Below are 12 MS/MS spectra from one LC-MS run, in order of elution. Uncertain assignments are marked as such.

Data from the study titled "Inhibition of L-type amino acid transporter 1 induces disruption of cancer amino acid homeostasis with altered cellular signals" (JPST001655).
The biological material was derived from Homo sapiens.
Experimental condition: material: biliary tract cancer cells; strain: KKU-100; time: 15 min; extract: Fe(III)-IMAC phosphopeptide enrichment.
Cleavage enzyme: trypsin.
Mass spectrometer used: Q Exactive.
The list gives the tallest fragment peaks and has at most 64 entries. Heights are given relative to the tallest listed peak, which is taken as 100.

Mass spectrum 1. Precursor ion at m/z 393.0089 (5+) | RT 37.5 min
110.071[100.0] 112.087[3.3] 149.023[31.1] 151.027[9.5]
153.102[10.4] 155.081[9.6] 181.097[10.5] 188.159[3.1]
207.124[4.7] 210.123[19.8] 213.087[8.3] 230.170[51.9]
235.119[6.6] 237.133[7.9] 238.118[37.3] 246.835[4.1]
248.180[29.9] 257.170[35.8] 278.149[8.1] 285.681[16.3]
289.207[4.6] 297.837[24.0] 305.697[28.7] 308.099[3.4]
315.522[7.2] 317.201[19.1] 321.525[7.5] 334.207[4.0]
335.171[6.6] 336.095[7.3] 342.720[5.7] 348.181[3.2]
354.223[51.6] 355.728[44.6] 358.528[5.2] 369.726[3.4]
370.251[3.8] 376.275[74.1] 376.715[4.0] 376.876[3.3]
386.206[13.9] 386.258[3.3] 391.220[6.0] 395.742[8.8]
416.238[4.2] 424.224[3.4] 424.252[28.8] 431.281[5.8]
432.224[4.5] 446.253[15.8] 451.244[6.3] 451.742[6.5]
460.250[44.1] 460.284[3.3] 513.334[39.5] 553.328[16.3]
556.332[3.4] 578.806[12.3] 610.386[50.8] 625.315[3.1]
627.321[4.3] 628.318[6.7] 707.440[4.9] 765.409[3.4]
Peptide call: (+229.16)-SPRPDHPGT(+79.97)PPHK(+229.16)
P(correct): 99%
Other possibilities: none
Modifications: a TMT 6/10/11-plex tag on the N-terminus, phosphorylation on T9 and a TMT 6/10/11-plex tag on K13 | Precursor mass error: -0.2 ppm | Taxon: Homo sapiens | Observed mass: 1960.008 Da
Peak annotations: 110.071 H immonium, 376.275 y1, 230.170 tag ion, 354.223 y4 2+, 610.386 y3, 460.250 b6 2+, 513.334 y2, 257.170 y2 2+, 424.252 y6-H3PO4 2+, 305.697 y3 2+, 317.201 b1, 285.681 b3 2+, 553.328 b3-NH3, 578.806 b9-H3PO4 2+, 155.081 int(PG), 395.742 y5-H3PO4 2+, 213.087 int(PD), 336.095 int(PGT(+79.97)), 235.119 int(HP), 451.742 b6-NH3 2+, 451.244 b6-H2O 2+, 358.528 b8 3+, 707.440 y4, 207.124 int(HP-CO), 289.207 a1, 334.207 b4 2+, 765.409 b5-NH3, 386.258 a2, 112.087 R-NH3 immonium, 348.181 y7 3+

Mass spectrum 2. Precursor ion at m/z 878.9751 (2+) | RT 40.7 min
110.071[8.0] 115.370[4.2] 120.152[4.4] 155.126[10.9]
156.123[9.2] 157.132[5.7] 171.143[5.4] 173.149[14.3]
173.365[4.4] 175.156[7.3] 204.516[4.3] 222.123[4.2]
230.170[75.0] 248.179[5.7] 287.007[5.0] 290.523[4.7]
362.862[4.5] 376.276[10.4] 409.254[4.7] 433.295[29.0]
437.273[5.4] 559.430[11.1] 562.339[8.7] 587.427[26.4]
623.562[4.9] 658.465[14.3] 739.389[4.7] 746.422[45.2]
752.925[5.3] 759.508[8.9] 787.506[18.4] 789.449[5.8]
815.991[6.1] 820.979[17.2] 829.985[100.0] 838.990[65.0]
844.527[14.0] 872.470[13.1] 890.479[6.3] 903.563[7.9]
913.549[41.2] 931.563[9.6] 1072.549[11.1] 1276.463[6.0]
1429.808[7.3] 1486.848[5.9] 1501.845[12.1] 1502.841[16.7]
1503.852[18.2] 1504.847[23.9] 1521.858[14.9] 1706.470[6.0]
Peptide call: (+229.16)-K(+229.16)AEGS(+79.97)PSEGK(+229.16)
P(correct): 98%
Other possibilities: none
Modifications: a TMT 6/10/11-plex tag on the N-terminus, a TMT 6/10/11-plex tag on K1, phosphorylation on S5 and a TMT 6/10/11-plex tag on K10 | Precursor mass error: -1.1 ppm | Taxon: Homo sapiens | Observed mass: 1755.936 Da
Peak annotations: 829.985 precursor-H3PO4 2+, 230.170 tag ion, 746.422 y5, 913.549 b5-H3PO4, 433.295 y2, 587.427 b1, 787.506 b3, 658.465 b2, 844.527 b4, 872.470 y7-H3PO4, 1072.549 y9-H3PO4, 559.430 a1, 376.276 y1, 759.508 a3, 562.339 y3

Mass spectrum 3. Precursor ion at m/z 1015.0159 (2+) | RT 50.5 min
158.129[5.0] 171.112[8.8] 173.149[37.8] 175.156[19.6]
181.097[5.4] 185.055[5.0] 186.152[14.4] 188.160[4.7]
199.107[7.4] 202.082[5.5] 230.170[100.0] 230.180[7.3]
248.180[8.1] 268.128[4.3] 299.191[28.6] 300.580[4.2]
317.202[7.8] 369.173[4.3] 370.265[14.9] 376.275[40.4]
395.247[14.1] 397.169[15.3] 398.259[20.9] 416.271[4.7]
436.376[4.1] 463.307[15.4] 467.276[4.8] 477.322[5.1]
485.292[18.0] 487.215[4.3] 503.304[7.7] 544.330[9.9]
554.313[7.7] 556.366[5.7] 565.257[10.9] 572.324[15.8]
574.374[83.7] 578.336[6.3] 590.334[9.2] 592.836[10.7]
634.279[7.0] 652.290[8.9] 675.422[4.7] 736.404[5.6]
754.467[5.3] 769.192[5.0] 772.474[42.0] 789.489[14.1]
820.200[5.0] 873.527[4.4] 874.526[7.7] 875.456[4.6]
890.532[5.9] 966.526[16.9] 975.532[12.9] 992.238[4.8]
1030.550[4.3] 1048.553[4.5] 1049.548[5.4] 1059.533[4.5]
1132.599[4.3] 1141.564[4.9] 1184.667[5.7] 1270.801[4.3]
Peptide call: (+229.16)-SVSS(+79.97)PTSSNTPTPTK(+229.16)
P(correct): 40%
Other possibilities: (+229.16)-S(+79.97)VSSPTSSNTPTPTK(+229.16) (confidence 30%); (+229.16)-SVSSPTSS(+79.97)NTPTPTK(+229.16) (confidence 10%); (+229.16)-SVSSPTS(+79.97)SNTPTPTK(+229.16) (confidence 5%)
Taxon: Homo sapiens | Observed mass: 2028.017 Da
Peak annotations for the first candidate: 230.170 tag ion, 574.374 y3, 772.474 y5, 376.275 y1, 398.259 b2-H2O, 485.292 b3-H2O, 572.324 b4-H3PO4, 652.290 b4-H2O, 317.202 b1, 503.304 b3, 556.366 y3-H2O, 754.467 y5-H2O, 477.322 y2, 675.422 y4, 416.271 b2, 873.527 y6, 487.215 int(PTSSN)

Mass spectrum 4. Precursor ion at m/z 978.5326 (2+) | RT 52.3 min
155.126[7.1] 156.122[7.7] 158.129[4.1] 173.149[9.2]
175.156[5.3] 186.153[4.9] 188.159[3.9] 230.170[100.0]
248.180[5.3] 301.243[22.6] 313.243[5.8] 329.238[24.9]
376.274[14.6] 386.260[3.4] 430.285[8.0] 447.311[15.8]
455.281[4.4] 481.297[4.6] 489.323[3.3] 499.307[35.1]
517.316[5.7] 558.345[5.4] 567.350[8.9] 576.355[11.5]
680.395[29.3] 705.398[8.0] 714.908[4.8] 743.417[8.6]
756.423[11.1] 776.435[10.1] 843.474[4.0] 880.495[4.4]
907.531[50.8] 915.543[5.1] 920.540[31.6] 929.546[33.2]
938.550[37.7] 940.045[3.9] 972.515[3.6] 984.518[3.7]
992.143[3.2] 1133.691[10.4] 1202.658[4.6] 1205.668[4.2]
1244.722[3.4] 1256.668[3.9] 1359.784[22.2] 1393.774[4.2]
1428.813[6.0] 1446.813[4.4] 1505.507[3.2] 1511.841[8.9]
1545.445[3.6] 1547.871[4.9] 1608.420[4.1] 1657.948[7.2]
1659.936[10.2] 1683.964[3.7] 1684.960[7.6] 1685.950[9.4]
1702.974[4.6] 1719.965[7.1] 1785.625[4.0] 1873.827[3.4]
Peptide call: (+229.16)-VTS(+79.97)PEK(+229.16)AEEAK(+229.16)
P(correct): 99%
Other possibilities: none
Modifications: a TMT 6/10/11-plex tag on the N-terminus, phosphorylation on S3, a TMT 6/10/11-plex tag on K6 and a TMT 6/10/11-plex tag on K11 | Precursor mass error: -4.0 ppm | Taxon: Homo sapiens | Observed mass: 1955.051 Da
Peak annotations: 230.170 tag ion, 499.307 b3-H3PO4, 929.546 precursor-H3PO4 2+, 680.395 y8 2+, 329.238 b1, 301.243 a1, 1359.784 y8, 447.311 y2, 376.274 y1, 576.355 y3, 1133.691 y6, 776.435 y5, 567.350 y6 2+, 705.398 y4, 430.285 b2, 1428.813 y9-H3PO4, 558.345 y3-H2O, 714.908 y9-H3PO4 2+, 1244.722 y7-H2O

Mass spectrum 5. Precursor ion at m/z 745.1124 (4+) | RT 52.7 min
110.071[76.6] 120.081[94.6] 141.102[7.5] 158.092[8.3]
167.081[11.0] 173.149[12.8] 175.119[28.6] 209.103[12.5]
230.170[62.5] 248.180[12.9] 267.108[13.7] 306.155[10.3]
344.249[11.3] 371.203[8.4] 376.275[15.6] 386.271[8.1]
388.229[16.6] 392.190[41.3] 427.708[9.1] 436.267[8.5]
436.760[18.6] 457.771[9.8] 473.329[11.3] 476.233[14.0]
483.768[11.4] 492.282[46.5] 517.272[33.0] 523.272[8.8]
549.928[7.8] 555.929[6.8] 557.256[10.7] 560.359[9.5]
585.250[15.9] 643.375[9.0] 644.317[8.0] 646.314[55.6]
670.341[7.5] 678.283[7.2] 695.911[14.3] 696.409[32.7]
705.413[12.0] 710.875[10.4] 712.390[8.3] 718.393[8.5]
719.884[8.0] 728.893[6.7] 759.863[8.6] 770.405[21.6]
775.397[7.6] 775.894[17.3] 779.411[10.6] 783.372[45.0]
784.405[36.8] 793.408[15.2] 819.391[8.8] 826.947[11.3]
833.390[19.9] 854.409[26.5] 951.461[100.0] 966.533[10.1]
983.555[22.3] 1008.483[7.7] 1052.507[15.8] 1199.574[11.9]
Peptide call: (+229.16)-RTSSPRS(+79.97)PPSSSEIFTPAHEENVR
P(correct): 90%
Other possibilities: none
Modifications: a TMT 6/10/11-plex tag on the N-terminus and phosphorylation on S7 | Precursor mass error: -3.0 ppm | Taxon: Homo sapiens | Observed mass: 2976.420 Da
Peak annotations: 951.461 y8, 120.081 F immonium, 110.071 H immonium, 230.170 tag ion, 646.314 y5, 492.282 b7-H3PO4 2+, 783.372 y6, 392.190 y6 2+, 784.405 b13-H3PO4 2+, 517.272 y4, 175.119 y1, 854.409 y7, 983.555 b7-H3PO4, 833.390 b13 2+, 388.229 y3, 585.250 int(PPSSSE), 1052.507 y9, 476.233 y8 2+, 267.108 int(HE), 209.103 int(AH), 1199.574 y10, 306.155 int(PAH), 457.771 b6 2+, 427.708 y7 2+, 643.375 b4-H2O, 759.863 b12-H2O 2+, 371.203 y3-NH3, 158.092 y1-NH3, 386.271 b1, 719.884 b12-H3PO4 2+, 678.283 int(PAHEEN), 555.929 b13 3+

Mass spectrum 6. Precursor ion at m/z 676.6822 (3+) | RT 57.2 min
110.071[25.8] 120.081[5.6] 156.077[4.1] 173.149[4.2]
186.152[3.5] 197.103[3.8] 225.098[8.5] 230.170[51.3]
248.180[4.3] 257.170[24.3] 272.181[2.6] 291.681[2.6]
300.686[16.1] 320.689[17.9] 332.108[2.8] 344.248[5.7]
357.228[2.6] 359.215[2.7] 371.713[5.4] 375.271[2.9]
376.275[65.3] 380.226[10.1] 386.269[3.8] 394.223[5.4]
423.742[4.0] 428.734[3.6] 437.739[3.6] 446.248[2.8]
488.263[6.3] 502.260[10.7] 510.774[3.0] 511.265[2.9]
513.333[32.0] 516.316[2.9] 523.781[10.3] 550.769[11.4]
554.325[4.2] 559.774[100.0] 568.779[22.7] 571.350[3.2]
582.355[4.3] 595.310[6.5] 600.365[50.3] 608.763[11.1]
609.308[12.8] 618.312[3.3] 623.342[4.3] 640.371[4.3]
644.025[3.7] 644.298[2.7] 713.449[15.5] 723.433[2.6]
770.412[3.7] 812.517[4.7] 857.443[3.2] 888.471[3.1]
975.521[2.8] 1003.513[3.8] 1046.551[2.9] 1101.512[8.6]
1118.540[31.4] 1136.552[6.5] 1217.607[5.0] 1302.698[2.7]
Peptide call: (+229.16)-RQGS(+79.97)FSEDVISHK(+229.16)
P(correct): 99%
Other possibilities: none
Modifications: a TMT 6/10/11-plex tag on the N-terminus, phosphorylation on S4 and a TMT 6/10/11-plex tag on K13 | Precursor mass error: +0.2 ppm | Taxon: Homo sapiens | Observed mass: 2027.025 Da
Peak annotations: 559.774 b8-H3PO4 2+, 376.275 y1, 230.170 tag ion, 600.365 y3, 513.333 y2, 1118.540 b8-H3PO4, 110.071 H immonium, 257.170 y2 2+, 320.689 b4-H3PO4 2+, 300.686 y3 2+, 713.449 y4, 609.308 b9-H3PO4 2+, 608.763 b8 2+, 502.260 b7-H3PO4 2+, 225.098 int(SH), 120.081 F immonium, 394.223 b5-H3PO4 2+, 1217.607 b9-H3PO4, 812.517 y5, 640.371 b4-H3PO4, 582.355 y3-H2O, 554.325 b3-NH3, 197.103 int(SH-CO), 1003.513 b7-H3PO4, 386.269 b1, 644.025 precursor-H3PO4 3+, 437.739 b6-H3PO4 2+, 571.350 b3, 332.108 int(SED), 291.681 y3-H2O 2+, 357.228 y4 2+

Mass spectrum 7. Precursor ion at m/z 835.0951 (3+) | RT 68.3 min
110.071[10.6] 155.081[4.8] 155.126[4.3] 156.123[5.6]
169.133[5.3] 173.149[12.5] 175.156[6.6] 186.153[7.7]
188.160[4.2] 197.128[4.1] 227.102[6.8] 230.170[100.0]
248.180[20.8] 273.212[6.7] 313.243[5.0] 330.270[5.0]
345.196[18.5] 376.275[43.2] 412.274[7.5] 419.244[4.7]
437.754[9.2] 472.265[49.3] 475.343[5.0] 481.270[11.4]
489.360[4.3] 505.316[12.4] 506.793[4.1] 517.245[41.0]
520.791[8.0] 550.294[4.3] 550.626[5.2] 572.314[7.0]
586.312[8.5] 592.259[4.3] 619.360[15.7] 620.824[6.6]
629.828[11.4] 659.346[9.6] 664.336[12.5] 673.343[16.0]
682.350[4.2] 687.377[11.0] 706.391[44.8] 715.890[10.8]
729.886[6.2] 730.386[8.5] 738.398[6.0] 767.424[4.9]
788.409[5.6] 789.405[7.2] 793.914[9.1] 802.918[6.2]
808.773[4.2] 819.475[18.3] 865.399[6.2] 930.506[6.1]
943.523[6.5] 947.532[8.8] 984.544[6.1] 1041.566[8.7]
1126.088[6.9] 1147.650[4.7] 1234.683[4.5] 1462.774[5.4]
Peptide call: (+229.16)-DGDK(+229.16)S(+79.97)PMSSLQISNEK(+229.16)
P(correct): 99%
Other possibilities: none
Modifications: a TMT 6/10/11-plex tag on the N-terminus, a TMT 6/10/11-plex tag on K4, phosphorylation on S5 and a TMT 6/10/11-plex tag on K16 | Precursor mass error: -0.4 ppm | Taxon: Homo sapiens | Observed mass: 2502.263 Da
Peak annotations: 230.170 tag ion, 472.265 b5-H3PO4 2+, 706.391 y4, 376.275 y1, 517.245 b3, 345.196 b1, 819.475 y5, 673.343 b9-H3PO4 2+, 619.360 y3, 505.316 y2, 629.828 b8-H3PO4 2+, 437.754 b4 2+, 793.914 b11-H3PO4 2+, 947.532 y6, 730.386 b10-H3PO4 2+ iso1, 586.312 b7-H3PO4 2+, 520.791 b6-H3PO4 2+, 943.523 b5-H3PO4, 729.886 b10-H3PO4 2+, 930.506 y6-NH3, 1462.774 y11, 1147.650 y8, 1234.683 y9

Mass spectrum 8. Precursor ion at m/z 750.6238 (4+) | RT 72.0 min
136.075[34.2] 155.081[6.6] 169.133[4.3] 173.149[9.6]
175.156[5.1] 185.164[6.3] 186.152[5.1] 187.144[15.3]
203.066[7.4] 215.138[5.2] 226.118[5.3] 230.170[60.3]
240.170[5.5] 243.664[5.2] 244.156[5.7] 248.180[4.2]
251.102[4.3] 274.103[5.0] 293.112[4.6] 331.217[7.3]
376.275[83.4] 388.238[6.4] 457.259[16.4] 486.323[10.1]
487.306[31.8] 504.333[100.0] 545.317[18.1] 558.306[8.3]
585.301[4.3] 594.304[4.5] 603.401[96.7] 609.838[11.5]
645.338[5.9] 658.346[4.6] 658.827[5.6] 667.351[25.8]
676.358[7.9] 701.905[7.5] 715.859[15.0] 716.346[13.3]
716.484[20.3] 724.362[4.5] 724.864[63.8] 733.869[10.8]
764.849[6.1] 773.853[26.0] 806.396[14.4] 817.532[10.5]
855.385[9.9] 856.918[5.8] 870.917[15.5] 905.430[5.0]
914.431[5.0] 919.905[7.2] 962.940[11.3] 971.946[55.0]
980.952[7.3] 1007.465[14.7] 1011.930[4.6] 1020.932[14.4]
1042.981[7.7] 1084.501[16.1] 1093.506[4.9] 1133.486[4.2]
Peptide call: (+229.16)-TGS(+79.97)TSSK(+229.16)EDDYESDAATIVQK(+229.16)
P(correct): 80%
Other possibilities: (+229.16)-TGST(+79.97)SSK(+229.16)EDDYESDAATIVQK(+229.16) (confidence 10%); (+229.16)-TGSTS(+79.97)SK(+229.16)EDDYESDAATIVQK(+229.16) (confidence 5%)
Taxon: Homo sapiens | Observed mass: 2998.466 Da
Peak annotations for the first candidate: 504.333 y2, 603.401 y3, 376.275 y1, 724.864 b10-H3PO4 2+, 230.170 tag ion, 971.946 b14-H3PO4 2+, 136.075 Y immonium, 487.306 y2-NH3, 773.853 b10 2+, 667.351 b9-H3PO4 2+, 716.484 y4, 545.317 b7-H3PO4 2+, 457.259 b3-H3PO4, 870.917 b12-H3PO4 2+, 187.144 int(TI-CO), 1007.465 b15-H3PO4 2+, 1020.932 b14 2+, 806.396 b11-H3PO4 2+, 716.346 b9 2+, 609.838 b8-H3PO4 2+, 817.532 y5, 486.323 y2-H2O, 855.385 b11 2+, 558.306 b4-H3PO4, 1042.981 b16-H3PO4 2+, 203.066 int(SD), 331.217 b1, 919.905 b12 2+, 388.238 b2, 764.849 b10-H2O 2+, 645.338 b5-H3PO4, 244.156 y2-NH3 2+, 658.827 b8 2+, 215.138 int(TI), 914.431 b13-H3PO4 2+, 274.103 int(SDA), 1093.506 b17-H3PO4 2+, 293.112 int(YE), 1011.930 b14-H2O 2+, 594.304 b7 2+, 585.301 b7-H2O 2+, 1133.486 b17-H2O 2+

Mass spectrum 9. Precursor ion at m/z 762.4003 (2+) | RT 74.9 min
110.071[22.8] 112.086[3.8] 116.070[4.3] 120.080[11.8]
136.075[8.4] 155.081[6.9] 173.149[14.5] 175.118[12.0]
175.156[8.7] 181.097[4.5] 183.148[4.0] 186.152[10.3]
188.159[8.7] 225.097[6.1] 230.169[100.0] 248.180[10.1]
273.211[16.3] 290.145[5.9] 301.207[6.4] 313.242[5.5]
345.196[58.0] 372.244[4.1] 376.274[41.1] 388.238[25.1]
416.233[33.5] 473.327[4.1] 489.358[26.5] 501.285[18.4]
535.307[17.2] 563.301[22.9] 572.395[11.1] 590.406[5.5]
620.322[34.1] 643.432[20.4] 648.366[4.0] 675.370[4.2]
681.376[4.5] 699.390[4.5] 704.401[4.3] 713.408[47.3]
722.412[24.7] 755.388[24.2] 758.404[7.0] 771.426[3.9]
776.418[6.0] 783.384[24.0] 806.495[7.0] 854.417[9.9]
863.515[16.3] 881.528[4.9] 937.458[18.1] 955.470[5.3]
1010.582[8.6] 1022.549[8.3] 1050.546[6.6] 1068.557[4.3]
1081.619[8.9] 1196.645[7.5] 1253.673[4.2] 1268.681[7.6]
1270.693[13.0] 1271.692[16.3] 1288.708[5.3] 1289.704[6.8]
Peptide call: (+229.16)-DAFGYAT(+79.97)LK(+229.16)
P(correct): 99%
Other possibilities: none
Modifications: a TMT 6/10/11-plex tag on the N-terminus, phosphorylation on T7 and a TMT 6/10/11-plex tag on K9 | Precursor mass error: +1.4 ppm | Taxon: Homo sapiens | Observed mass: 1522.786 Da
Peak annotations: 230.169 tag ion, 345.196 b1, 713.408 precursor-H3PO4 2+, 376.274 y1, 620.322 b4, 416.233 b2, 489.358 y2, 388.238 a2, 755.388 a5, 783.384 b5, 563.301 b3, 643.432 y4-H3PO4, 937.458 b7-H3PO4, 535.307 a3, 863.515 y6-H3PO4, 120.080 F immonium, 572.395 y3-H3PO4, 854.417 b6, 1081.619 y8-H3PO4, 1010.582 y7-H3PO4, 136.075 Y immonium, 806.495 y5-H3PO4, 1050.546 b8-H3PO4

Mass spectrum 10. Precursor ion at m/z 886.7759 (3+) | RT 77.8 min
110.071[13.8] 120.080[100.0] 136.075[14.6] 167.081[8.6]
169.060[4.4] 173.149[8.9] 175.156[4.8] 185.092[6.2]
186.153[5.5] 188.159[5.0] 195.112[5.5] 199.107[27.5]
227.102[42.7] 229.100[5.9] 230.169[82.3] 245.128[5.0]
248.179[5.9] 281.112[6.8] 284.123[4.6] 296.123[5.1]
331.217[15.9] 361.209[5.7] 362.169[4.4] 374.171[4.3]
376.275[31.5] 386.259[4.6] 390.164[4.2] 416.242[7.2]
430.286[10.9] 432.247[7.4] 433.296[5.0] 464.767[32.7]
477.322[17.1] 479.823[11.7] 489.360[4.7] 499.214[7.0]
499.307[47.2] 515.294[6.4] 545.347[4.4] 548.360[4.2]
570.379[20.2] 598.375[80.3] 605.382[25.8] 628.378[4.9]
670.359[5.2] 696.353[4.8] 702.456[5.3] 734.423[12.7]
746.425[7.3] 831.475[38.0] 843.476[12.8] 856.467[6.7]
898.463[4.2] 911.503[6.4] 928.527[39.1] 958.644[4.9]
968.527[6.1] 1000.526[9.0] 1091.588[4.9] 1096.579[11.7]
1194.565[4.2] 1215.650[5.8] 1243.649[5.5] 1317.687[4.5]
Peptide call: (+229.16)-TVS(+79.97)VPSEGQFPEYPPEGATK(+229.16)
P(correct): 99%
Other possibilities: none
Modifications: a TMT 6/10/11-plex tag on the N-terminus, phosphorylation on S3 and a TMT 6/10/11-plex tag on K20 | Precursor mass error: +1.0 ppm | Taxon: Homo sapiens | Observed mass: 2657.306 Da
Peak annotations: 120.080 F immonium, 230.169 tag ion, 598.375 b4-H3PO4, 499.307 b3-H3PO4, 227.102 int(PE), 928.527 y7, 831.475 y6, 464.767 y7 2+, 376.275 y1, 199.107 int(PE-CO), 605.382 y4, 477.322 y2, 331.217 b1, 136.075 Y immonium, 734.423 y5, 1096.579 b9-H3PO4, 430.286 b2, 167.081 int(PS-H2O), 416.242 y6 2+, 499.214 int(PSEGQ), 911.503 b7-H3PO4, 185.092 int(PS), 968.527 b8-H3PO4, 195.112 int(PP), 1243.649 b10-H3PO4, 245.128 int(FP), 1091.588 y8, 696.353 b4, 284.123 int(PEG), 1317.687 y10, 374.171 int(FPE), 548.360 y3, 1194.565 b9, 390.164 int(PEY)

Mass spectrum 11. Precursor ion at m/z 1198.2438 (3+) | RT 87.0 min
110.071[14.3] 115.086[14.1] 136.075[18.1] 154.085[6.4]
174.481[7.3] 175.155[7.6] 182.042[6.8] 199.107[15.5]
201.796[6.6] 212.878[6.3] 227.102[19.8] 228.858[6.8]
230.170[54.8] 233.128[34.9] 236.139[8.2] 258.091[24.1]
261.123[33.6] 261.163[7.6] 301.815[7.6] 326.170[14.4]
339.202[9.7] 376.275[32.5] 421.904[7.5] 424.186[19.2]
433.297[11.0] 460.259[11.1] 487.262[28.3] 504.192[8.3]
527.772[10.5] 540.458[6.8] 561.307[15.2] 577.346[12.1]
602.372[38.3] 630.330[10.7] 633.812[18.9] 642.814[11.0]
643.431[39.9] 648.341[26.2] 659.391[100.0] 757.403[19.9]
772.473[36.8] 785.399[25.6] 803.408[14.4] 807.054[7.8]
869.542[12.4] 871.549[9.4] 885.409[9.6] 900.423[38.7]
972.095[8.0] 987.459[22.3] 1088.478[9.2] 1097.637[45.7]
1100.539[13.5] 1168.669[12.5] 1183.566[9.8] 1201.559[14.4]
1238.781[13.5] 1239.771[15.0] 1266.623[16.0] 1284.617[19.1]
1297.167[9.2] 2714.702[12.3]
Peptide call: (+229.16)-ETTSHNSLTTPC(+57.02)YT(+79.97)PYYVAPEVLGPEK(+229.16)
P(correct): 25%
Other possibilities: (+229.16)-ETTSHNSLTT(+79.97)PC(+57.02)YTPYYVAPEVLGPEK(+229.16) (confidence 15%); (+229.16)-ETTSHNSLTTPC(+57.02)Y(+79.97)TPYYVAPEVLGPEK(+229.16) (confidence 15%); (+229.16)-ETTSHNSLTTPC(+57.02)YTPY(+79.97)YVAPEVLGPEK(+229.16) (confidence 10%)
Observed mass: 3591.710 Da
Peak annotations for the first candidate: 659.391 y4, 230.170 tag ion, 1097.637 y8, 602.372 y3, 772.473 y5, 376.275 y1, 648.341 b4, 785.399 b5, 757.403 a5, 424.186 int(PYY), 1284.617 b10-NH3, 136.075 Y immonium, 561.307 b3, 326.170 int(PEV), 110.071 H immonium, 1168.669 y9, 460.259 b2, 642.814 b10-NH3 2+, 630.330 b4-H2O, 1183.566 b9-NH3, 871.549 y6

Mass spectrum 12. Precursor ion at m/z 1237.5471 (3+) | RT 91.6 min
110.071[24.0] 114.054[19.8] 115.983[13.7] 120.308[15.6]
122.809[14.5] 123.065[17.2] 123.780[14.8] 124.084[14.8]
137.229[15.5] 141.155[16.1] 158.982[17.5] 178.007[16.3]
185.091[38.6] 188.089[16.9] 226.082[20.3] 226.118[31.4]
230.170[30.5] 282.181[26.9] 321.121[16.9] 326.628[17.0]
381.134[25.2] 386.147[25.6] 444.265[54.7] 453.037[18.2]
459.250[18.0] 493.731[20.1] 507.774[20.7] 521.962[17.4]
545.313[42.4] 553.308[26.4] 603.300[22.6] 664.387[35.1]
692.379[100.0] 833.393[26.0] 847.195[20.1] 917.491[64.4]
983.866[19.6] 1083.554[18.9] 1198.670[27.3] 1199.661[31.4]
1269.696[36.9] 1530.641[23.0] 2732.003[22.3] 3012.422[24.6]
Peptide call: (+229.16)-VDTFPQPLAAPQC(+57.02)HTLLAPEM(+15.99)EDNEMSC(+57.02)S(+79.97)P
P(correct): 45%
Other possibilities: (+229.16)-VDTFPQPLAAPQC(+57.02)HT(+79.97)LLAPEMEDNEM(+15.99)SC(+57.02)SP (confidence 5%)
Observed mass: 3709.619 Da
Peak annotations for the first candidate: 692.379 b4, 917.491 b6, 444.265 b2, 545.313 b3, 185.091 y2-H3PO4, 1269.696 b10, 664.387 a4, 230.170 tag ion, 1198.670 b9, 282.181 int(PLA), 386.147 int(PQC(+57.02)), 110.071 H immonium